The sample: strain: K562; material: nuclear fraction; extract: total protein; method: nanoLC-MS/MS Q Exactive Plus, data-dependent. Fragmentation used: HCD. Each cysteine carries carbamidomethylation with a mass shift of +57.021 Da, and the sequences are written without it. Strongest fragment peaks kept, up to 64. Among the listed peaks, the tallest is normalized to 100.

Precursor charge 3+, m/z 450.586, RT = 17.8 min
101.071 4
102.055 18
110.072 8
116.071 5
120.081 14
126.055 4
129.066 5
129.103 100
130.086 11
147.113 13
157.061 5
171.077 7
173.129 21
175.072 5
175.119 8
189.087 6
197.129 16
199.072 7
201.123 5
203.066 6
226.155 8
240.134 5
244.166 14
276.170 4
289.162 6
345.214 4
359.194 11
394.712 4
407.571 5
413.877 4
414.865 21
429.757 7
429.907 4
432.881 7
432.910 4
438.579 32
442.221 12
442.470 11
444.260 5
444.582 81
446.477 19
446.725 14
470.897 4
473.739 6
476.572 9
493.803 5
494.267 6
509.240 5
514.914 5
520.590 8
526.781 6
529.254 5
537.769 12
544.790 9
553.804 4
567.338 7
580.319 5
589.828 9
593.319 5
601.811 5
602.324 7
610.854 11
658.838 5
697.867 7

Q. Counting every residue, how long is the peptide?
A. The peptide has 11 residues.

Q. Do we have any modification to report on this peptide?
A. Modifications to report: none.

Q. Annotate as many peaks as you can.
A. 101.071 = Imm-Q; 102.055 = a1; 120.081 = Imm-F; 129.103 = y1-H2O; 130.086 = y1-NH3; 147.113 = y1; 189.087 = a2; 199.072 = b2-H2O; 226.155 = y2-H2O; 244.166 = y2; 345.214 = y3; 359.194 = internal-EKT; 407.571 = y10³⁺; 429.757 = y7²⁺; 444.582 = parent-H2O³⁺; 493.803 = y8²⁺; 494.267 = b8-H2O²⁺; 544.790 = b9-H2O²⁺; 567.338 = y9²⁺; 593.319 = b10-H2O²⁺; 602.324 = b10²⁺; 610.854 = y10²⁺

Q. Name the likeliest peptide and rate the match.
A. ESFKKQEKTPK [99%]